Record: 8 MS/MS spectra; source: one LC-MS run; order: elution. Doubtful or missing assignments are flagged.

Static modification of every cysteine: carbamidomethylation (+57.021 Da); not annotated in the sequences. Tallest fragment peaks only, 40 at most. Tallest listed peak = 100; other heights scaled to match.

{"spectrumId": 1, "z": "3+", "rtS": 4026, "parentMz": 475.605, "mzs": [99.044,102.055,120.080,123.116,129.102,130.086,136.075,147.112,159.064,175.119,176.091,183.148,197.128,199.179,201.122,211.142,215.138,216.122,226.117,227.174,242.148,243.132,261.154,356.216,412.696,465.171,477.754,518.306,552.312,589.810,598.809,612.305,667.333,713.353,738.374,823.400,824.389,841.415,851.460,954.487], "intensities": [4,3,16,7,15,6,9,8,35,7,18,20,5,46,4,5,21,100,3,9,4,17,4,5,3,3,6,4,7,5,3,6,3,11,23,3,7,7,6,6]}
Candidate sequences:
1) LIELIQTHDVNK picked at isotope +2 (0.99)
Interpreted peaks:
147.112,y1
261.154,y2
612.305,y5
713.353,y6
841.415,y7
954.487,y8
477.754,y8++
598.809,y10++
227.174,b2
356.216,b3
129.102,y1-H2O
130.086,y1-NH3
823.400,y7-H2O
824.389,y7-NH3
412.696,y7-NH3++
589.810,y10-H2O++
199.179,a2
102.055,immonium E

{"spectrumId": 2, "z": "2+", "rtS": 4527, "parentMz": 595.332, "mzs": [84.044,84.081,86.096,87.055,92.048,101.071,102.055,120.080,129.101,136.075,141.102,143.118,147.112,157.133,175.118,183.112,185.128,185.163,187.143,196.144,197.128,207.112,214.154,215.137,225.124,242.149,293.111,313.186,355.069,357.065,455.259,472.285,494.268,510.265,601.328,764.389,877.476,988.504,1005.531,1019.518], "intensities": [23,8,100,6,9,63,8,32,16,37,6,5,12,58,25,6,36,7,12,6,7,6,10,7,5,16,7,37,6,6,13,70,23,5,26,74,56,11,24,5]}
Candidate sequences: no confident match

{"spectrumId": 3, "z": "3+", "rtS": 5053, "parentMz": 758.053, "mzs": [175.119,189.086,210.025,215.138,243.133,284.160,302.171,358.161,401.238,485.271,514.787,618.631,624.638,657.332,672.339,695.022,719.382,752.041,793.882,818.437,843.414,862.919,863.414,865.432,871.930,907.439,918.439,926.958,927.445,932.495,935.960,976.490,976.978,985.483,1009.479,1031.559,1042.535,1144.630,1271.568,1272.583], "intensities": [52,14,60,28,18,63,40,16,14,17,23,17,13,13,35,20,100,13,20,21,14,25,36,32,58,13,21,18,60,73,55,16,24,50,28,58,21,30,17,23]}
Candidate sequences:
1) TSIVQGVQDAEDRLNEANRR picked at isotope +1 (0.90)
Interpreted peaks:
175.119,y1
514.787,y8++
672.339,y11++
793.882,y13++
843.414,y14++
871.930,y15++
935.960,y16++
985.483,y17++
657.332,y17+++
695.022,y18+++
189.086,b2
302.171,b3
401.238,b4
862.919,y15-H2O++
863.414,y15-NH3++
926.958,y16-H2O++
927.445,y16-NH3++
976.490,y17-H2O++
976.978,y17-NH3++
284.160,b3-H2O
752.041,precursor-NH3+++

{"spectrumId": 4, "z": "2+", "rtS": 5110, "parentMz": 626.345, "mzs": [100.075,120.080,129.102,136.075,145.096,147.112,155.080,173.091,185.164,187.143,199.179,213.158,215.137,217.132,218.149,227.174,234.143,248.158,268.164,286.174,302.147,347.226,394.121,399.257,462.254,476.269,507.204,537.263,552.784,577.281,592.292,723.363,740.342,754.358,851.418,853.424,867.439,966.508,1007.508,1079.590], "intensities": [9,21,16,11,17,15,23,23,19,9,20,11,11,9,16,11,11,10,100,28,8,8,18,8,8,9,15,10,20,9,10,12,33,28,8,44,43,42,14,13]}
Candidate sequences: no reliable match

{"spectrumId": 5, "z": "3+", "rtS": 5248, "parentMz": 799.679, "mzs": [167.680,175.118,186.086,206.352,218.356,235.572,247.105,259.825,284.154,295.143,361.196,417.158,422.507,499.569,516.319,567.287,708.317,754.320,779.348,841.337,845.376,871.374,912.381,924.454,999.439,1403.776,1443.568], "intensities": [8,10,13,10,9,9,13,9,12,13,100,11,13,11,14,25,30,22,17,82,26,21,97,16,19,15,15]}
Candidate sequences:
1) KAEDTYYQANNWASYDDWR picked at isotope +1 (0.90)
Interpreted peaks:
175.118,y1
361.196,y2
754.320,y5
841.337,y6
912.381,y7
708.317,b6
871.374,b7
999.439,b8
186.086,internal-AN
417.158,internal-AEDT

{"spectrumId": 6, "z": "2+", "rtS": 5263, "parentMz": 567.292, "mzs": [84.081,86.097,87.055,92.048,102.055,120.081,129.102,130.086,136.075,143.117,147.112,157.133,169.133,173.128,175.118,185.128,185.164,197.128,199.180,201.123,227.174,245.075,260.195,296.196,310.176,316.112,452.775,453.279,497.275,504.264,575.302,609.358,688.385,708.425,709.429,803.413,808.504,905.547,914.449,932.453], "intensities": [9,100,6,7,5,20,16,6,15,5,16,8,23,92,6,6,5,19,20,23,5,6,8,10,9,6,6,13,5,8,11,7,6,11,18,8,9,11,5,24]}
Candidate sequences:
1) SIEDIADELK picked at isotope +1 (0.99)
Interpreted peaks:
147.112,y1
260.195,y2
504.264,y4
575.302,y5
688.385,y6
803.413,y7
932.453,y8
201.123,b2
129.102,y1-H2O
130.086,y1-NH3
914.449,y8-H2O
173.128,a2
157.133,internal-IA-CO
185.128,internal-IA
245.075,internal-ED
316.112,internal-ADE
84.081,immonium K-NH3
86.097,immonium L/I
102.055,immonium E

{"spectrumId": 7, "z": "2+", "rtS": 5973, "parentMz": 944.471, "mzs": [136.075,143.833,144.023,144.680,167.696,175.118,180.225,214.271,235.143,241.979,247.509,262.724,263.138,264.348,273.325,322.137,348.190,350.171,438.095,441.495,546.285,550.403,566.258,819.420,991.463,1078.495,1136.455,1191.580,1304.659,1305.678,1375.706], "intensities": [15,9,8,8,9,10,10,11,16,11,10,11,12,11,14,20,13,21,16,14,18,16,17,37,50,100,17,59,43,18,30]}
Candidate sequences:
1) YVSYALLSGDSSVLED(+14.02)R (0.45)
2) YVSYALLSGDSSVLE(+14.02)DR (0.45)
The peaks do not settle the modification site.
Interpreted peaks for the leading candidate:
175.118,y1
546.285,y4
819.420,y7
991.463,y9
1078.495,y10
1191.580,y11
1304.659,y12
1375.706,y13
263.138,b2
350.171,b3
566.258,b5-H2O
235.143,a2
322.137,internal-SYA
348.190,internal-YAL
136.075,immonium Y

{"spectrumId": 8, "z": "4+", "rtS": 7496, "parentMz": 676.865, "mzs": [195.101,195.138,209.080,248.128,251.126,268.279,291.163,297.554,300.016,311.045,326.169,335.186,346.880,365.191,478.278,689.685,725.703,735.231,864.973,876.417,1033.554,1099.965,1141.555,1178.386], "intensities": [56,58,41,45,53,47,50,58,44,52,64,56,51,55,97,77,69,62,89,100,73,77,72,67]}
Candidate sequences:
1) GHGLIPDADVPLDLKEWGTLATISGK picked at isotope +1 (0.60)
2) something unlisted (0.40)
Interpreted peaks:
291.163,y3
1033.554,y10
864.973,y16++
365.191,b4
478.278,b5
876.417,b9
326.169,internal-IPD

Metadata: Metaproteomics of free-living bacterioplankton (0.2–3 µm) during a North Sea spring phytoplankton bloom, sampled at 7 am and 9 pm on three consecutive days to resolve semi-diurnal changes, plus single morning samples six days before and four days after to capture longer-term changes. Each filter was analysed in replicate by gel fractionation LC-MS/MS. Seawater sequentially filtered (10, 3, 0.2 µm); 0.2 µm filter proteins extracted, TCA precipitated, SDS-PAGE separated into 20 gel slices, in-gel trypsin digestion; label-free LC-MS/MS on Q Exactive. Conditions of this sample: organism: bacterioplankton community (unclassified bacteria); material: seawater, 0.2-3 µm filter fraction (free-living bacteria); setting: coastal North Sea, 1 m depth, spring phytoplankton bloom; time: sampling day 7; time of day: 9 pm (late); fraction: gel slice 19. Proteins were proteolysed with trypsin. The fragmentation method was HCD, and the measurements were made on Q Exactive.